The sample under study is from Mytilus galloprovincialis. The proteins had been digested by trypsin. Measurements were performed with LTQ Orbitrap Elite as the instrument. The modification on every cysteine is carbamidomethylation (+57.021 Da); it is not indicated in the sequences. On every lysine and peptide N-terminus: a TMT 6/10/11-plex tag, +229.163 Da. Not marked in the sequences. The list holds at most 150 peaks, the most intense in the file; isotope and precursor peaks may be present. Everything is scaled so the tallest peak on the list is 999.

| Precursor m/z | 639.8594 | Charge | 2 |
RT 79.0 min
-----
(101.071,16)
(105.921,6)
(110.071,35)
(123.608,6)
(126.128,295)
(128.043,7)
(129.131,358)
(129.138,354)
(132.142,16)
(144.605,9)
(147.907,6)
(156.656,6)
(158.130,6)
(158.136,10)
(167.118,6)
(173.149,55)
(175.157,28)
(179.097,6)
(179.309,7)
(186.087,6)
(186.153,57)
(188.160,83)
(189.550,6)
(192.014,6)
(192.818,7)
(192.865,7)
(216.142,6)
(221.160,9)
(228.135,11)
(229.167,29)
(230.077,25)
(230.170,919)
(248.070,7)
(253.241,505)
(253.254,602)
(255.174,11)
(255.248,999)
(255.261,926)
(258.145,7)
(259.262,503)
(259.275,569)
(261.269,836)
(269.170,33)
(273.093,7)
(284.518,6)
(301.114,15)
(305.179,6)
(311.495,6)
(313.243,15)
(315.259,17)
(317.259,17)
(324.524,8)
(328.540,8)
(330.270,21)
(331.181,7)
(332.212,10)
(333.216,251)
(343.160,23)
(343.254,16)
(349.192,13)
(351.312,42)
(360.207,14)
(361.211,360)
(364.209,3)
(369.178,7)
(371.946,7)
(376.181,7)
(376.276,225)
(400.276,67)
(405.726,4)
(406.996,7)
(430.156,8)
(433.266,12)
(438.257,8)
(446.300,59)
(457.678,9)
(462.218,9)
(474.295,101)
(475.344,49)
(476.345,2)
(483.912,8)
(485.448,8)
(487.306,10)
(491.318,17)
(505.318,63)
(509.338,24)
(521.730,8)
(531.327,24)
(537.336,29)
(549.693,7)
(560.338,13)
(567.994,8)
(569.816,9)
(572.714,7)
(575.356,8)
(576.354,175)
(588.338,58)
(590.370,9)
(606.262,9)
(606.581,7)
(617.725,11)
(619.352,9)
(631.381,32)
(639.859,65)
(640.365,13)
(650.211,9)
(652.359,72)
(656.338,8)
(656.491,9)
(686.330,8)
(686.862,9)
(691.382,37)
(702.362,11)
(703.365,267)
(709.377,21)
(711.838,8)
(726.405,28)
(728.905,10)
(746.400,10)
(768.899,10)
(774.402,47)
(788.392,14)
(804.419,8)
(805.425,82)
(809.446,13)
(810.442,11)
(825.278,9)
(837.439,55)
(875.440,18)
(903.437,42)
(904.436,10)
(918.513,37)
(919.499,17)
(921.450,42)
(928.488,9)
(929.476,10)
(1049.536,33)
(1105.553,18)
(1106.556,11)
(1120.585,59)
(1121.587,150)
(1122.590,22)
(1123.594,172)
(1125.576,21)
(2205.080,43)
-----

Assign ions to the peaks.
126.128 -> reporter ion, 129.131 -> reporter ion, 129.138 -> reporter ion, 230.170 -> intact tag, 333.216 -> a1, 361.211 -> b1, 376.276 -> y1, 446.300 -> a2, 474.295 -> b2, 487.306 -> y2-18, 505.318 -> y2, 560.338 -> a3, 576.354 -> y3, 588.338 -> b3, 639.859 -> prec^2, 640.365 -> prec^2 M+1, 691.382 -> y4, 703.365 -> b4, 774.402 -> b5, 788.392 -> y5-17, 805.425 -> y5, 903.437 -> b6, 904.436 -> b6 M+1, 918.513 -> y6

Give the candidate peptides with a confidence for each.
MINDAEK
Est. probability: 0.99
Lower-ranked matches: nothing close
Another precursor seems to contribute: LGHDGQQISCDVK (3+), giving 400.276 -> b2, 475.344 -> y2, 537.336 -> b3, 590.370 -> y3, 652.359 -> b4, 837.439 -> b6